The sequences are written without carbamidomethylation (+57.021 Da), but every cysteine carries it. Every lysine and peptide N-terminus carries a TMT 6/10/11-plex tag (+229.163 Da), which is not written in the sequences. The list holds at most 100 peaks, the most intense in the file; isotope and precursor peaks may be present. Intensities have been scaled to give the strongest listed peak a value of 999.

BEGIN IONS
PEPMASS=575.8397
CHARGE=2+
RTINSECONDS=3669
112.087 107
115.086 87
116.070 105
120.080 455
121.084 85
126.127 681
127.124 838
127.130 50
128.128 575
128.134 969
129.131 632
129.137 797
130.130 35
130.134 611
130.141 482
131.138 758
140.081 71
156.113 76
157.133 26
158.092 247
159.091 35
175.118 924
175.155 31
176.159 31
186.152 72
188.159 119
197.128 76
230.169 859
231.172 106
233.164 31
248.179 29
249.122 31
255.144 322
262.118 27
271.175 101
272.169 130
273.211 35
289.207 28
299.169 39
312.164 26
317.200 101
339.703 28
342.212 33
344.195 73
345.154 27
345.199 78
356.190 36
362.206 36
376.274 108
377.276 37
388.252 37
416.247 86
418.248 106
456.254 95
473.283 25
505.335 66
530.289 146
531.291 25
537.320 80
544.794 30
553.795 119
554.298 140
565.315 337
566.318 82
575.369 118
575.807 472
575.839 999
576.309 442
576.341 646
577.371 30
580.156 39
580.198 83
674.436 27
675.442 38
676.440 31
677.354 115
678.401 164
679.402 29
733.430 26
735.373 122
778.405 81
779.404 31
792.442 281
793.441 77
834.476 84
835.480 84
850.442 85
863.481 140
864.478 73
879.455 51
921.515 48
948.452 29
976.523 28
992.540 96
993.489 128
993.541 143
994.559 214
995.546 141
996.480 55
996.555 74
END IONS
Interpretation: STFINALR (confident)
PTMs: only the fixed ones; Chemical formula: C49[13C]4H88N13[15N]O14; Monoisotopic mass: 1149.6709 Da; Bond coverage: 7 of 7; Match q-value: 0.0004; Measured neutral mass: 1149.665 Da; Stretches of unproven order: none
Peak identities: 575.839 -> precursor^2 | 128.134 -> reporter | 175.118 -> y1 | 230.169 -> tag ion | 127.124 -> reporter | 129.137 -> reporter | 131.138 -> reporter | 126.127 -> reporter | 576.341 -> precursor^2 iso1 | 129.131 -> reporter | 130.134 -> reporter | 128.128 -> reporter | 130.141 -> reporter | 120.080 -> F immonium | 565.315 -> b3 | 792.442 -> b5 | 158.092 -> y1-NH3 | 678.401 -> b4 | 863.481 -> b6 | 112.087 -> R-NH3 immonium | 418.248 -> b2 | 231.172 -> tag ion iso1 | 271.175 -> y2-NH3 | 317.200 -> b1 | 456.254 -> y4-NH3 | 121.084 -> F immonium iso1 | 835.480 -> a6 | 834.476 -> y7 | 566.318 -> b3 iso1 | 537.320 -> a3 | 793.441 -> b5 iso1 | 864.478 -> b6 iso1 | 344.195 -> int TFI-H2O | 127.130 -> reporter | 299.169 -> int INA | 362.206 -> int TFI | 130.130 -> reporter | 342.212 -> y3-NH3 | 679.402 -> b4 iso1 | 289.207 -> a1 | 733.430 -> y6 | 473.283 -> y4

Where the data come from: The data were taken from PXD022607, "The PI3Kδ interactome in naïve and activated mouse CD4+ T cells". This one is from Mus musculus. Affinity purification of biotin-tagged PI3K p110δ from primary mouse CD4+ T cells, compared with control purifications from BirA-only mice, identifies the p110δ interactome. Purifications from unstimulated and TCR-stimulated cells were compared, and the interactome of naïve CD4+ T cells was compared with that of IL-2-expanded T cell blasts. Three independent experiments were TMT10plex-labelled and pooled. Sample conditions: material: CD4+ T cell blasts; extract: streptavidin affinity purification; mixed: p110δ-AviTag vs control pull-down, unstimulated vs TCR-stimulated. Digestion enzyme: trypsin. Instrument: Q Exactive Plus (fragmentation by HCD).